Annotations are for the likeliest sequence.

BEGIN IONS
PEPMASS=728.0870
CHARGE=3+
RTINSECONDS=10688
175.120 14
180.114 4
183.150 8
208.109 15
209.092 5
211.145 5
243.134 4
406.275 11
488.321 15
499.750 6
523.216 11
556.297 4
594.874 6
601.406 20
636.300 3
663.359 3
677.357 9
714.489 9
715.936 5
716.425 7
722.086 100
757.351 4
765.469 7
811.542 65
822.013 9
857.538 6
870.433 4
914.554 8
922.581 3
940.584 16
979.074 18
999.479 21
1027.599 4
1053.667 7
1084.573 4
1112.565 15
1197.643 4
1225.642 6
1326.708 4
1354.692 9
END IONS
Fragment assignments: precursor-H2O^3+ = 722.086, y7 = 811.542, b9-NH3 = 999.479, y5 = 601.406, y17^2+ = 979.074, y8 = 940.584, b10-NH3 = 1112.565, b2-H2O = 208.109, y4 = 488.321, y1 = 175.120, b5-NH3 = 523.216, y7^2+ = 406.275, y14^2+ = 822.013, b12-NH3 = 1354.692, y6 = 714.489, y16^2+ = 914.554, internal PL-CO = 183.150, y9 = 1053.667, y13^2+ = 765.469, y15^2+ = 857.538, b11-NH3 = 1225.642, internal PL = 211.145, b2-NH3 = 209.092, y12^2+ = 715.936, y18^2+ = 1027.599, internal LE = 243.134, y8-H2O = 922.581, b6-NH3 = 636.300
ID: QPENALVLELLEPLLSIIR plus a sodium ion in place of a proton (+21.982 Da), site not determined [very likely]
Protein match: Myb-binding protein 1A (MYBBP1A, Q9BQG0); Residues: 839-857; Observed mass: 2181.239 Da

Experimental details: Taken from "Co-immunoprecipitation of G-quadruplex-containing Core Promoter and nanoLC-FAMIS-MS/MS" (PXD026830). Species: Homo sapiens. Sample details: strain: HEK293T; material: nuclear extract; extract: pull-down with biotinylated G4-containing core promoter DNA; treatment: vehicle (DMSO). The proteins were cleaved with trypsin. The peptide ions were fragmented by HCD; the mass spectrometer was Orbitrap Exploris 480.